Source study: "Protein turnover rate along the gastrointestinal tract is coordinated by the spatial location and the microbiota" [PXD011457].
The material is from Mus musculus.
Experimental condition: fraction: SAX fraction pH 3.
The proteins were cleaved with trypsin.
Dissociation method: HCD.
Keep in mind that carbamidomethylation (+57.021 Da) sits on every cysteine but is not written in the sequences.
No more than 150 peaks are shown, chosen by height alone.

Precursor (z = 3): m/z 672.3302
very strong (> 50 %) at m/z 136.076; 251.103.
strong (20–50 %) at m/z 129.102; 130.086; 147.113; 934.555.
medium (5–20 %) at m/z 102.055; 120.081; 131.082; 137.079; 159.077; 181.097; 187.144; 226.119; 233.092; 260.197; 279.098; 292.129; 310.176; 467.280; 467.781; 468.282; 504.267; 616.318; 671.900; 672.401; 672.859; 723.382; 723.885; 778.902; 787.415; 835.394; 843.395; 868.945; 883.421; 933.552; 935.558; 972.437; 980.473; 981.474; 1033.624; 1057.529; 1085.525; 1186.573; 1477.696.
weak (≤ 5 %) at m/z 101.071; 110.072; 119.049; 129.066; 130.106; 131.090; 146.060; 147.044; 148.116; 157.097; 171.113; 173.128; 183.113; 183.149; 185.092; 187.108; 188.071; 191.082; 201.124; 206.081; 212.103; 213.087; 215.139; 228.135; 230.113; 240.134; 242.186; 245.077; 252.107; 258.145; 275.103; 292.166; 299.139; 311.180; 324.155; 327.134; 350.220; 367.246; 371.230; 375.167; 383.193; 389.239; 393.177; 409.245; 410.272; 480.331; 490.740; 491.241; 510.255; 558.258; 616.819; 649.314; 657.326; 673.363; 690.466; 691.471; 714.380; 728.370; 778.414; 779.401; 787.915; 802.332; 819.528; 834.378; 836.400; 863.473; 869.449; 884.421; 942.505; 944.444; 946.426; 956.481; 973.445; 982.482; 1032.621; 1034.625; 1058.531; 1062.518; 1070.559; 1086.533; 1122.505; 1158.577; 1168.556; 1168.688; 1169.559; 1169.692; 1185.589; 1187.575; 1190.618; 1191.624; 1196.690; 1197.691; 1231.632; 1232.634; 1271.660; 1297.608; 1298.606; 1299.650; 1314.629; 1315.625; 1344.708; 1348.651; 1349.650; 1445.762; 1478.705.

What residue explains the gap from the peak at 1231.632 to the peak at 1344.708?
For a gap of 113.076, the match is leucine or isoleucine (L/I), with residue mass 113.084.

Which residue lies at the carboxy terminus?
K (lysine).

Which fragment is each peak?
| m/z | ion |
|---|---|
| 136.076 | immonium Y |
| 251.103 | a2 |
| 147.113 | y1 |
| 129.102 | y1-H2O |
| 130.086 | y1-NH3 |
| 260.197 | y2 |
| 279.098 | b2 |
| 723.382 | y14^2 |
| 292.129 | internal YQ |
| 616.318 | y12^2 |
| 778.902 | y15-NH3^2 |
| 723.885 | y14^2 isotope |
| 787.415 | y15^2 |
| 159.077 | internal AS |
| 504.267 | y4 |
| 102.055 | immonium E |
| 187.144 | internal TL-CO |
| 868.945 | y16^2 |
| 137.079 | immonium Y isotope |
| 131.082 | internal AS-CO |
| 1231.632 | y12 |
| 779.401 | y15-NH3^2 isotope |
| 371.230 | y3-H2O |
| 101.071 | immonium Q |
| 787.915 | y15^2 isotope |
| 616.819 | y12^2 isotope |
| 252.107 | a2 isotope |
| 869.449 | y16^2 isotope |
| 215.139 | internal TL |
| 834.378 | y8 |
| 299.139 | internal YY-CO |
| 375.167 | internal YQT-H2O |
| 130.106 | y1-H2O isotope |
| 129.066 | internal GA |
| 212.103 | internal QT-H2O |
| 393.177 | internal YQT |
| 389.239 | y3 |
| 148.116 | y1 isotope |
| 230.113 | internal QT |
| 1445.762 | y14 |
| 1344.708 | y13 |
| 245.077 | internal DE |
| 778.414 | y15-H2O^2 |
| 171.113 | internal LG |
| 1232.634 | y12 isotope |
| 714.380 | y14-H2O^2 |
| 327.134 | internal YY |
| 131.090 | y1-NH3 isotope |
| 242.186 | y2-H2O |

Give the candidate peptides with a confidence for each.
DYYQTLGLARGASDDEIK, probability 99%